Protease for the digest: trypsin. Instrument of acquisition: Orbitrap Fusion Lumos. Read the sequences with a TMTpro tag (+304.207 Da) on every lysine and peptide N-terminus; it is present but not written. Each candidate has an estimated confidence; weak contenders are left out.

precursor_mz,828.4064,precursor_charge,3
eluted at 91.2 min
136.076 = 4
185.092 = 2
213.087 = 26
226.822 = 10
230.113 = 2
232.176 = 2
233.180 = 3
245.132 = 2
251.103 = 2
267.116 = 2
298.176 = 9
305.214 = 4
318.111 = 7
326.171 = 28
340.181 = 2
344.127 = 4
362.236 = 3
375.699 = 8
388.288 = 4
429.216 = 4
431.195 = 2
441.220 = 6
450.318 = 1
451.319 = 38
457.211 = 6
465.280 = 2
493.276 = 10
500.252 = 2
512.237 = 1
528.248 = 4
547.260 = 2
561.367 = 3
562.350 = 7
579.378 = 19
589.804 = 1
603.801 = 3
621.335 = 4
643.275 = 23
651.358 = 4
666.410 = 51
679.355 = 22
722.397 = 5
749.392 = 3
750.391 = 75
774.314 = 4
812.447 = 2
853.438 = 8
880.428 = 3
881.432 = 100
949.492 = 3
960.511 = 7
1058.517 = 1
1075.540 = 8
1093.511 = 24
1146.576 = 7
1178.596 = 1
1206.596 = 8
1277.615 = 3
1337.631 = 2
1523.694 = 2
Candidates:
1. GMWAMPDLMADMYSQK | 99%
Mods: only the fixed ones | Elemental formula: C97[13C]14H173N21[15N]4O30S4 | Error: -1.6 ppm | Bond coverage: 13 of 15 | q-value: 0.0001
Fragment matches: {"881.432": "b5+", "750.391": "b4+", "666.410": "y3+", "451.319": "y1+", "326.171": "internal PDL", "213.087": "internal PD", "1093.511": "b7+", "643.275": "internal PDLMAD", "679.355": "b3+", "579.378": "y2+", "493.276": "b2+", "1206.596": "b8+", "1075.540": "y6+", "853.438": "a5+", "318.111": "internal MAD", "1146.576": "y7+", "562.350": "y2-NH3+", "960.511": "y5+", "457.211": "internal MPDL", "722.397": "a4+", "136.076": "imm(Y)", "344.127": "internal MPD", "305.214": "intact tag", "651.358": "a3+", "528.248": "internal PDLMA", "362.236": "b1+", "1277.615": "y8+", "561.367": "y2-H2O+", "1523.694": "b11+", "431.195": "internal DLMA", "185.092": "internal PD-CO", "812.447": "y4-NH3+", "251.103": "internal YS", "245.132": "internal LM", "465.280": "a2+", "1337.631": "b9+", "1058.517": "y6-NH3+", "1178.596": "a8+"}